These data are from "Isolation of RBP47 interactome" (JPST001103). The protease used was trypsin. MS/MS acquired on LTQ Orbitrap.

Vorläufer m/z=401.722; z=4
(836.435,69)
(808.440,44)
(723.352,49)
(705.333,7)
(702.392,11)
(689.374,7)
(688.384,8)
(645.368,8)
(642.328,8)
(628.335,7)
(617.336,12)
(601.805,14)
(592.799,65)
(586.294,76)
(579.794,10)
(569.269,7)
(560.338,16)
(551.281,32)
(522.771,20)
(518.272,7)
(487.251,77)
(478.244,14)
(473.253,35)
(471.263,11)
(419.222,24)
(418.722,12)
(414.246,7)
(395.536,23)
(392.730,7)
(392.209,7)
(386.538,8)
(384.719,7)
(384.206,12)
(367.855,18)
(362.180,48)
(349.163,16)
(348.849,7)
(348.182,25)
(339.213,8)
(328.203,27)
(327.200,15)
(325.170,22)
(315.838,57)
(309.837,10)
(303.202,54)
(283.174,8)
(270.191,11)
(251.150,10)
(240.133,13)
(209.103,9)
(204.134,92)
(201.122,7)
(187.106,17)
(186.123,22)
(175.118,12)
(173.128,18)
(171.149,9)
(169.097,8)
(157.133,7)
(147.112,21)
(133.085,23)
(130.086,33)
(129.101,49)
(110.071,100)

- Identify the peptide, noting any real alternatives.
  RLSGGDHIHAGTVVGK, 0.99

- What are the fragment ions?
  immonium H at 110.071 | y1-H2O at 129.101 | y1-NH3 at 130.086 | y1 at 147.112 | internal LS-CO at 173.128 | y2-H2O at 186.123 | y2-NH3 at 187.106 | internal LS at 201.122 | y2 at 204.134 | internal HA at 209.103 | internal HI at 251.150 | b2 at 270.191 | y3 at 303.202 | b9+++ at 325.170 | b3-H2O at 339.213 | b10+++ at 348.849 | b7++ at 362.180 | b11+++ at 367.855 | y8++ at 384.719 | b4 at 414.246 | b8++ at 418.722 | b5 at 471.263 | b9-H2O++ at 478.244 | b9++ at 487.251 | b10++ at 522.771 | b11++ at 551.281 | y6 at 560.338 | b6-NH3 at 569.269 | b6 at 586.294 | b12-H2O++ at 592.799 | b12++ at 601.805 | b13-H2O++ at 642.328 | b7 at 723.352 | a8 at 808.440 | b8 at 836.435

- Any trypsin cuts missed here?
  1 altogether: after R1.